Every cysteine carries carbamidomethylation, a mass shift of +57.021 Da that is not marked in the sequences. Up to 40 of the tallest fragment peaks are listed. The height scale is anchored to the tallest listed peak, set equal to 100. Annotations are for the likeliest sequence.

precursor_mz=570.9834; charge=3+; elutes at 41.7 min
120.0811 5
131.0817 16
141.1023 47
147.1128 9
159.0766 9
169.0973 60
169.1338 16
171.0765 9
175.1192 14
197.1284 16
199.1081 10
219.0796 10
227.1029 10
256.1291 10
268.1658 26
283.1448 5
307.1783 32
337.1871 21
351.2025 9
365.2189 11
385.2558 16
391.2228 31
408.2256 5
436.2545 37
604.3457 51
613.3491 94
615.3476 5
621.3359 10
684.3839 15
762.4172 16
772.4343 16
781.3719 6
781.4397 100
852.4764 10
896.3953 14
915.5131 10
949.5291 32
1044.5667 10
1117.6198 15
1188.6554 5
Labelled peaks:
175.1192: y1 +R
385.2558: y3 +PI
613.3491: y5 +PM
307.1783: y5++
684.3839: y6 +A
781.4397: y7 +P
391.2228: y7++
852.4764: y8 +A
949.5291: y9 +P
1117.6198: y11 +PA
1188.6554: y12 +A
159.0766: b2 +SA
256.1291: b3 +P
762.4172: b9
131.0817: a2
141.1023: int. AP-CO
169.0973: int. AP
169.1338: int. PV-CO
197.1284: int. PV
268.1658: int. APV
337.1871: int. APAP
365.2189: int. PAPV
436.2545: int. PAPVA
Top hit: SAPAPVAPAPAPAPMPIR
Certainty: 99%
PTMs: none; Chemical formula: C78H127N21O20S; Theoretical neutral mass: 1709.9287 Da; Intensity explained: 77%; Bonds covered: 11 of 17; Protein match: Sll1338 protein (sll1338, P74534); Residues: 167-184; Measured neutral mass: 1709.928 Da; Order taken from the database: S1-A2, A4-V6, P8-A9, P14-M15, P16-I17

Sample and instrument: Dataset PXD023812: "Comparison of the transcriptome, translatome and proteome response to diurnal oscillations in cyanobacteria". Sample organism: Synechocystis sp. PCC 6803 substr. GT-I. Experimental condition: strain: PCC 6803 substrain GT-I; material: cells; medium: BG-11; setting: turbidostat photobioreactor, artificial day-night light regime, 7% CO2. Proteolysis: trypsin. The mass spectrometer used was Q Exactive HF, with HCD as the fragmentation method.